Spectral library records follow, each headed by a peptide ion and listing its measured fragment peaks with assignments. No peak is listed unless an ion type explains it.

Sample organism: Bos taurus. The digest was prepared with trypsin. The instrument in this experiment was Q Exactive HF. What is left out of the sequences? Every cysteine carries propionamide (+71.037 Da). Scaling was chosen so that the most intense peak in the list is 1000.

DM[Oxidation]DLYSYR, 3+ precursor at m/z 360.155
```
86.097(1000) [immonium L/I]
88.040(42) [a1]
136.076(666) [immonium Y]
175.119(241) [y1]
263.069(115) [b2]
338.180(61) [y2]
378.097(320) [b3]
425.212(301) [y3]
```
P(correct): 98%

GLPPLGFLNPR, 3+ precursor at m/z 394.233
```
86.097(1000) [immonium L/I]
87.056(86) [immonium N]
120.081(360) [immonium F]
136.590(47) [y2²⁺]
143.118(817) [a2]
171.113(189) [b2]
175.119(161) [y1]
183.149(161) [internal-LP-CO]
211.145(84) [internal-LP]
255.145(77) [y2-NH3]
268.168(48) [b3]
272.172(376) [y2]
308.196(86) [internal-LPP]
365.217(98) [b4]
369.188(57) [y3-NH3]
386.214(340) [y3]
457.266(112) [y8²⁺]
499.300(182) [y4]
505.792(287) [y9²⁺]
512.286(234) [internal-PPLGF]
535.324(72) [b6]
654.393(54) [a7]
682.393(65) [b7]
703.390(281) [y6]
816.473(144) [y7]
913.526(129) [y8]
```
P(correct): 99%

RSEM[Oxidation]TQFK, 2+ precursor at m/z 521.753
```
74.060(19) [immonium T]
84.045(42) [immonium E-H2O]
84.081(181) [immonium K-NH3]
101.071(60) [immonium Q]
112.087(20) [immonium R-NH3]
120.081(207) [immonium F]
129.102(276) [y1-H2O]
130.087(106) [y1-NH3]
147.113(247) [y1]
276.171(36) [y2-H2O]
277.154(16) [y2-NH3]
294.181(197) [y2]
302.133(21) [b5-H2O²⁺]
345.187(26) [a3]
366.159(46) [b6-H2O²⁺]
373.181(22) [b3]
405.210(21) [y3-NH3]
489.754(1000) [precursor-CH4SO²⁺]
512.750(51) [precursor-H2O²⁺]
513.242(71) [precursor-NH3²⁺]
621.270(32) [b5]
749.325(132) [b6]
832.392(71) [b7-CH4SO]
868.401(33) [a7]
896.393(27) [b7]
```
P(correct): 98%

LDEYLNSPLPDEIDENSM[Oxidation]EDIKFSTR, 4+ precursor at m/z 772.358
```
213.087(408) [internal-PD]
229.119(476) [b2]
245.076(285) [internal-DE]
342.128(519) [internal-PDE]
358.161(199) [b3]
363.199(166) [y3]
376.224(121) [y6²⁺]
408.139(151) [internal-DEY]
455.213(175) [internal-LPDE]
510.264(216) [y4]
521.228(250) [b4]
638.352(346) [y5]
672.318(172) [y11²⁺]
681.306(1000) [y17³⁺]
736.839(197) [y12²⁺]
751.441(163) [y6]
794.343(764) [y13²⁺]
817.376(255) [b7-H2O]
818.368(256) [y21³⁺]
835.372(232) [b7]
850.889(469) [y14²⁺]
915.422(296) [y15²⁺]
972.928(200) [y16²⁺]
1021.453(995) [y17²⁺]
```
P(correct): 99%